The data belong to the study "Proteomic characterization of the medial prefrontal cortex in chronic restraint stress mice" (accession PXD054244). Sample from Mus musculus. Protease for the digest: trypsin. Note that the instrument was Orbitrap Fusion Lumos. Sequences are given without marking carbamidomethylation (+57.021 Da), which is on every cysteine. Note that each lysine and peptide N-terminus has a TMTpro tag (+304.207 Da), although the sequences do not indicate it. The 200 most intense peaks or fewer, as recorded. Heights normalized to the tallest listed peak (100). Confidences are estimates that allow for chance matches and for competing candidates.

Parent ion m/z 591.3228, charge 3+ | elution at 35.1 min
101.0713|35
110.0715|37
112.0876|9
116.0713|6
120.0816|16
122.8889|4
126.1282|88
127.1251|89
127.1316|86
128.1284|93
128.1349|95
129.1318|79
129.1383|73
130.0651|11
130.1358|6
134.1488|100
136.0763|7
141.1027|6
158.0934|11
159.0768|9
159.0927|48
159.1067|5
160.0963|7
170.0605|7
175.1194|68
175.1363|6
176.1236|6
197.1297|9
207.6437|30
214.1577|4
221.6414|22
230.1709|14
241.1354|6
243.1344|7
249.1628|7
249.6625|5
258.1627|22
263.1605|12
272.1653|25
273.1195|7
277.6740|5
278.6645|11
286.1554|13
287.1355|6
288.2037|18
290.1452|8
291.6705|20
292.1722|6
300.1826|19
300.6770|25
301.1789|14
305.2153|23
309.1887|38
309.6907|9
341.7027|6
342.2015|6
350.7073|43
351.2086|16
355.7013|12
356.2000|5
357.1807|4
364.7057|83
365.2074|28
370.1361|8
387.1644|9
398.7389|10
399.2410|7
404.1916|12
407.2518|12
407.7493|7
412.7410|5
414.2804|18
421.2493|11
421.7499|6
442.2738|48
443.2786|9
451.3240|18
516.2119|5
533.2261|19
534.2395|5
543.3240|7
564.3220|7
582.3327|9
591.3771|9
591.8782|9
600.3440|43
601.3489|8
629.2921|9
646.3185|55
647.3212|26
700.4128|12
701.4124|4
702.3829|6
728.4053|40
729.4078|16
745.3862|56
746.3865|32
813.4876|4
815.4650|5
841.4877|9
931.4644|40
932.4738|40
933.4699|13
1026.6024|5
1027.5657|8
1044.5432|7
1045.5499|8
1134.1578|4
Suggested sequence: HTGQIWVLENDR 0.99
Protein: Protein kinase C-binding protein NELL2 (Nell2, Q61220)
Taxon: Mus musculus
Precursor neutral mass: 1770.947 Da
Residues the ladder does not order: none
Matched peaks: 101.0713 [Imm-Q] | 110.0715 [Imm-H] | 112.0876 [Imm-R-17] | 126.1282 [reporter] | 127.1251 [reporter] | 127.1316 [reporter] | 128.1284 [reporter] | 128.1349 [reporter] | 129.1318 [reporter] | 129.1383 [reporter] | 130.1358 [reporter] | 134.1488 [reporter] | 158.0934 [y1-17] | 159.0768 [internal TG] | 159.0927 [Imm-W] | 160.0963 [Imm-W M+1] | 175.1194 [y1] | 176.1236 [y1 M+1] | 221.6414 [b1(2+)] | 243.1344 [internal LE] | 258.1627 [internal WV-28] | 263.1605 [b2-18(2+)] | 272.1653 [b2(2+)] | 273.1195 [y2-17] | 286.1554 [internal WV] | 287.1355 [internal TGQ] | 290.1452 [y2] | 291.6705 [b3-18(2+)] | 292.1722 [b3-18(2+) M+1] | 300.6770 [b3(2+)] | 301.1789 [b3(2+) M+1] | 305.2153 [intact tag] | 342.2015 [internal VLE] | 355.7013 [b4-18(2+)] | 356.2000 [b4-18(2+) M+1] | 357.1807 [internal LEN] | 364.7057 [b4(2+)] | 365.2074 [b4(2+) M+1] | 387.1644 [y3-17] | 399.2410 [internal IWV] | 404.1916 [y3] | 414.2804 [a1] | 421.2493 [b5(2+)] | 421.7499 [b5(2+) M+1] | 442.2738 [b1] | 443.2786 [b1 M+1] | 516.2119 [y4-17] | 533.2261 [y4] | 543.3240 [b2] | 582.3327 [b3-18] | 600.3440 [b3] | 601.3489 [b3 M+1] | 629.2921 [y5-17] | 646.3185 [y5] | 647.3212 [y5 M+1] | 700.4128 [a4] | 701.4124 [a4 M+1] | 728.4053 [b4] | 729.4078 [b4 M+1] | 745.3862 [y6] | 746.3865 [y6 M+1] | 813.4876 [a5] | 841.4877 [b5] | 931.4644 [y7] | 932.4738 [y7 M+1] | 933.4699 [y7 M+2] | 1027.5657 [b6] | 1044.5432 [y8] | 1045.5499 [y8 M+1]